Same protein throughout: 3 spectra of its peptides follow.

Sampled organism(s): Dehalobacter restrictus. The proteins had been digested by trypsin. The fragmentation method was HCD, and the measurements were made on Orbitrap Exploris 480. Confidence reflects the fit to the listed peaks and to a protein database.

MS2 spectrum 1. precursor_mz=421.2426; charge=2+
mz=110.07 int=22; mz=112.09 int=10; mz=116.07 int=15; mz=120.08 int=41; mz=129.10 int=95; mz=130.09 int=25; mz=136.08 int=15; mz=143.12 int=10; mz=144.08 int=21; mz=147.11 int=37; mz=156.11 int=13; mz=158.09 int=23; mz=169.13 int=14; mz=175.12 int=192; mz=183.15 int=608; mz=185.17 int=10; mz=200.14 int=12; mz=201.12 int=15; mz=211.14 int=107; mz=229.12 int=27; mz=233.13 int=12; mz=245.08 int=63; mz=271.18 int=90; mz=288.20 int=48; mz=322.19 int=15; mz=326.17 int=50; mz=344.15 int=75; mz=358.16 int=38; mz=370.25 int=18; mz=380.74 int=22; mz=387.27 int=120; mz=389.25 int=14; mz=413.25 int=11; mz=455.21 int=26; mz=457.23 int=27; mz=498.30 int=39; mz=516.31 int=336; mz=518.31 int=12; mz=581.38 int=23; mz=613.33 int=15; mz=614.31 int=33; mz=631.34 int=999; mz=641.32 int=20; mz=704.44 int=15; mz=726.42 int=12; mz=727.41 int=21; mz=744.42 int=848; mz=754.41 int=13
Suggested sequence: PLDEVLR (confident)
Fragment annotation:
imm(R-NH3) 112.09
y1-NH3 158.09
y1 175.12
a2 183.15
int. LD-CO 201.12
b2 211.14
int. LD 229.12
int. DE 245.08
y2-NH3 271.18
y2 288.20
b3 326.17
int. DEV 344.15
int. LDE 358.16
y3-NH3 370.25
y3 387.27
b4 455.21
int. LDEV 457.23
y4-H2O 498.30
y4 516.31
y5-H2O 613.33
y5-NH3 614.31
y5 631.34
y6-H2O 726.42
y6 744.42

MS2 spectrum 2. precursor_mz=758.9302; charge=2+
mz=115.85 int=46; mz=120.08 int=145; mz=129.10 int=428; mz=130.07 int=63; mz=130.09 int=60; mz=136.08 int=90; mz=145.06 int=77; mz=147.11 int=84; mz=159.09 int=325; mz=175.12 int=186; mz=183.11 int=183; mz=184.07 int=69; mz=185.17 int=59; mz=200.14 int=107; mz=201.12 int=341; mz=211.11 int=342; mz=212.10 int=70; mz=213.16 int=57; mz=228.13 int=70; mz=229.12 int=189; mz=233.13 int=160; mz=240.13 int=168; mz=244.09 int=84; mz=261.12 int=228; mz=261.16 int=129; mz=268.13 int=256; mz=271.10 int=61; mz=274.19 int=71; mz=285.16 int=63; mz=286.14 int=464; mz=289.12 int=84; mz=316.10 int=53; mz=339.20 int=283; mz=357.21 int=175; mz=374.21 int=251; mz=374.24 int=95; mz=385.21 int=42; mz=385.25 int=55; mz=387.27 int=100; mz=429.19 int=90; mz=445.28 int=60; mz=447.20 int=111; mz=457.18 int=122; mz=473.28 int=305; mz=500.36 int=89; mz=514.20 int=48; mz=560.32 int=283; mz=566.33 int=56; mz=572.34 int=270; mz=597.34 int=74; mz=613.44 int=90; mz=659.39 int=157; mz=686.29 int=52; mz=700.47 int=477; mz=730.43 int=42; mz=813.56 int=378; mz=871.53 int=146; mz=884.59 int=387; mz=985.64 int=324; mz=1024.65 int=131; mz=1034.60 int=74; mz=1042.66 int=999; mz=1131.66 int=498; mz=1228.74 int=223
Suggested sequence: GSGSWGTAISLLLVR (confident)
Fragment annotation:
b2 145.06
imm(W) 159.09
y1 175.12
b3-H2O 184.07
b4-H2O 271.10
y2 274.19
b4 289.12
y3 387.27
b5-H2O 457.18
y4 500.36
b6-H2O 514.20
y5 613.44
b8-H2O 686.29
y6 700.47
y7 813.56
y8 884.59
y9 985.64
y10-H2O 1024.65
y10 1042.66
y11 1228.74

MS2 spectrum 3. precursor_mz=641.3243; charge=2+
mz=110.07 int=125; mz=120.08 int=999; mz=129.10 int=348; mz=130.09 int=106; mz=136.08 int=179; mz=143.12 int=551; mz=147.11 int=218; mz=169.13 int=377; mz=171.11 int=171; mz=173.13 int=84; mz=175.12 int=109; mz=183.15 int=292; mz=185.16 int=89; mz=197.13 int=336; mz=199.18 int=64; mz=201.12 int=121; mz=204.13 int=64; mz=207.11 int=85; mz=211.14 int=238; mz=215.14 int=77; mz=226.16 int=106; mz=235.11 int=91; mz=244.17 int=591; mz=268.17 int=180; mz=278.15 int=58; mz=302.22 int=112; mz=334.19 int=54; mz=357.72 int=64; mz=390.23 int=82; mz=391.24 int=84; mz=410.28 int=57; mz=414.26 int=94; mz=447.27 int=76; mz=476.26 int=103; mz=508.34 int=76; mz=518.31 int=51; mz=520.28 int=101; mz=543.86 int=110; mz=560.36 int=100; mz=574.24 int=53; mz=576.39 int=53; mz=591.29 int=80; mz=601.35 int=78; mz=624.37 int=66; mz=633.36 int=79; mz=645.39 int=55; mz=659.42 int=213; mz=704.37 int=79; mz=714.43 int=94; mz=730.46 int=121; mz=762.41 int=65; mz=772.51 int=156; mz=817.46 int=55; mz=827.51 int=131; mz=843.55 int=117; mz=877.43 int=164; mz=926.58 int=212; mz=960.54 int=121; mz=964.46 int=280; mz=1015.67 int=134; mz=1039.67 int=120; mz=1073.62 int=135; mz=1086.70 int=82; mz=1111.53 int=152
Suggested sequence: GIFSDEIELMK (confident)
Fragment annotation:
imm(F) 120.08
y1-H2O 129.10
y1-NH3 130.09
a2 143.12
y1 147.11
b2 171.11
y2 278.15
y3 391.24
y4 520.28
y5 633.36
y6 762.41
y7 877.43
y8 964.46
y9 1111.53

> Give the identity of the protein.
Glycerol-3-phosphate dehydrogenase [NAD(P)+] (gpsA, A0A857DIT5).

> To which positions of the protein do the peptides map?
GSGSWGTAISLLLVR (8-22), GIFSDEIELMK (31-41), PLDEVLR (264-270).

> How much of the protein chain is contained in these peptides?
33 of 336 amino acid residues (10%).